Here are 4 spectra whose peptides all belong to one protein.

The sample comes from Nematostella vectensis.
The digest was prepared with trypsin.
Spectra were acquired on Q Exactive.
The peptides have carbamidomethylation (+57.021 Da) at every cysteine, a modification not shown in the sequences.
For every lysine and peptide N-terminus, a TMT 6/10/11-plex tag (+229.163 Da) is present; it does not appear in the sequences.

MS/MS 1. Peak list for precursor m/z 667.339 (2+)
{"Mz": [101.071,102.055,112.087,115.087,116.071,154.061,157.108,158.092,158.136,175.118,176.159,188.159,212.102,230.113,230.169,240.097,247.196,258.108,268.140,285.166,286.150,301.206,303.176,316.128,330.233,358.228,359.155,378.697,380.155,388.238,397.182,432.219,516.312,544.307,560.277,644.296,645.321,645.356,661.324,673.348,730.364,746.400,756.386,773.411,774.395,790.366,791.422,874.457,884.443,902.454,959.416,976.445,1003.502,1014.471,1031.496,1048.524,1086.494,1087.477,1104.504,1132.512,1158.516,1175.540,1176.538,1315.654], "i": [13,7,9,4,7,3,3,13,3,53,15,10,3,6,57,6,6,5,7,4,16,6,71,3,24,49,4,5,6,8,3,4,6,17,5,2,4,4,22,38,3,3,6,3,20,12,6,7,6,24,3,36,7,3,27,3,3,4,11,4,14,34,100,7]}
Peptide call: QWETQEQR (99%)
Labelled peaks: 303.176 = y2, 230.169 = tag ion, 175.118 = y1, 358.228 = b1, 673.348 = b3, 976.445 = y7, 1031.496 = b6, 902.454 = b5, 330.233 = a1, 661.324 = y5, 774.395 = b4, 544.307 = b2, 286.150 = y2-NH3, 101.071 = immonium Q, 158.092 = y1-NH3, 790.366 = y6, 112.087 = immonium R-NH3, 102.055 = immonium E, 874.457 = a5, 1003.502 = a6, 884.443 = b5-H2O, 516.312 = a2, 756.386 = b4-H2O, 230.113 = internal-TQ, 240.097 = internal-QE-H2O, 258.108 = internal-QE, 560.277 = y4, 645.356 = a3, 285.166 = y2-H2O, 432.219 = y3, 359.155 = internal-ETQ, 746.400 = a4, 316.128 = internal-WE, 212.102 = internal-TQ-H2O, 959.416 = y7-NH3, 157.108 = y1-H2O, 1014.471 = b6-NH3, 644.296 = y5-NH3

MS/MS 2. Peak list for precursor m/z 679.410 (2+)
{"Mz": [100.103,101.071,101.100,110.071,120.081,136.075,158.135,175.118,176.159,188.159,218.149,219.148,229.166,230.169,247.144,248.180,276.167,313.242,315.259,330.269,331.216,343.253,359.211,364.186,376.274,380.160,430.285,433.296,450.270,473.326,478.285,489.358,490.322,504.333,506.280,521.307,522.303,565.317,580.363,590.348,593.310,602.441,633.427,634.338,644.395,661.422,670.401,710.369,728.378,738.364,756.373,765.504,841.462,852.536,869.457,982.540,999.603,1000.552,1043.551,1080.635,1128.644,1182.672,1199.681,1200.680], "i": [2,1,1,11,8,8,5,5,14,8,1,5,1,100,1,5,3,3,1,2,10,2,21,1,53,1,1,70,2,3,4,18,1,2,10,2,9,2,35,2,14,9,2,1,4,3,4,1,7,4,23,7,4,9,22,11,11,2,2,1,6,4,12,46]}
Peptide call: EFSYIIK (99%)
Labelled peaks: 230.169 = tag ion, 376.274 = y1, 756.373 = b4, 869.457 = b5, 359.211 = b1, 489.358 = y2, 593.310 = b3, 982.540 = b6, 999.603 = y6, 506.280 = b2, 331.216 = a1, 852.536 = y5, 602.441 = y3, 136.075 = immonium Y, 120.081 = immonium F, 728.378 = a4, 765.504 = y4, 478.285 = a2, 670.401 = p-H2O++, 841.462 = a5, 738.364 = b4-H2O, 565.317 = a3, 364.186 = internal-SYI

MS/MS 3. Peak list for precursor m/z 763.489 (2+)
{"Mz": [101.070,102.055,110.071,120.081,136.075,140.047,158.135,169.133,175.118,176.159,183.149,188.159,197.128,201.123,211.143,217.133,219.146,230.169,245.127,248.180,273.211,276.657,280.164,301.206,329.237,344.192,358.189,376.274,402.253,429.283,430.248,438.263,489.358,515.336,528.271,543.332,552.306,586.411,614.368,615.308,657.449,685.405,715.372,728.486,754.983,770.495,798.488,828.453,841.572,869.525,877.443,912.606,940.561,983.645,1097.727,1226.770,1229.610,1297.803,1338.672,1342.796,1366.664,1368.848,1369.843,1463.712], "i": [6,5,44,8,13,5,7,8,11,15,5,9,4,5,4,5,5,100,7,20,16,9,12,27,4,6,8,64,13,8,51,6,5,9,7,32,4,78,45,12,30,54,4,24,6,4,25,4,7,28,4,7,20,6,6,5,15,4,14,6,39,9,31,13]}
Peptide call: AELAAIAAPIK (99%)
Labelled peaks: 230.169 = tag ion, 586.411 = y3, 376.274 = y1, 685.405 = b5, 430.248 = b2, 614.368 = b4, 543.332 = b3, 657.449 = y4, 869.525 = b7, 301.206 = b1, 798.488 = b6, 728.486 = y5, 940.561 = b8, 273.211 = a1, 402.253 = a2, 515.336 = a3, 841.572 = y6, 912.606 = y7, 983.645 = y8, 489.358 = y2, 183.149 = internal-PI-CO, 102.055 = immonium E, 770.495 = a6, 211.143 = internal-PI

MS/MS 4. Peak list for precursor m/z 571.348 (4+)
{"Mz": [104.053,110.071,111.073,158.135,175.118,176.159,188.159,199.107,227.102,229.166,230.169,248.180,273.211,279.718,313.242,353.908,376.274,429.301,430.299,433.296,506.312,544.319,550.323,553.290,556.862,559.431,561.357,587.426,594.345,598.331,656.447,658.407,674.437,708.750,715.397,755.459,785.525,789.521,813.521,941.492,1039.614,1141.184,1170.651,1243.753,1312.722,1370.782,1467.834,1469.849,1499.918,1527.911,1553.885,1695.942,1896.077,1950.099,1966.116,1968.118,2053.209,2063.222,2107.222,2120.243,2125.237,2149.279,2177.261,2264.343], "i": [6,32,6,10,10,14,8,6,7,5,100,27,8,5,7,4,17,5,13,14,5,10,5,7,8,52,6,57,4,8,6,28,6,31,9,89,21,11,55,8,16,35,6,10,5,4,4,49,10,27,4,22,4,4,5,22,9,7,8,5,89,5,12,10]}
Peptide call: KPEPEMKPPQGK (99%)
Labelled peaks: 230.169 = tag ion, 755.459 = y5, 587.426 = b1, 813.521 = b3, 559.431 = a1, 1469.849 = y9, 658.407 = y4, 1527.911 = b7, 1695.942 = y11, 785.525 = a3, 376.274 = y1, 1039.614 = b5, 433.296 = y2, 1499.918 = a7, 1243.753 = y7, 715.397 = internal-PEMK, 941.492 = internal-PEPEMK, 556.862 = y6++, 227.102 = internal-PE, 561.357 = y3, 104.053 = immonium M, 1170.651 = b6, 199.107 = internal-PE-CO

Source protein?
Protein kinase domain-containing protein (NEMVEDRAFT_v1g82599, A7RIM4).

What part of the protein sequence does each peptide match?
EFSYIIK (8-14), KPEPEMKPPQGK (424-435), AELAAIAAPIK (463-473), QWETQEQR (575-582).

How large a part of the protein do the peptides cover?
They cover 4% of the protein, 38 of its 924 residues.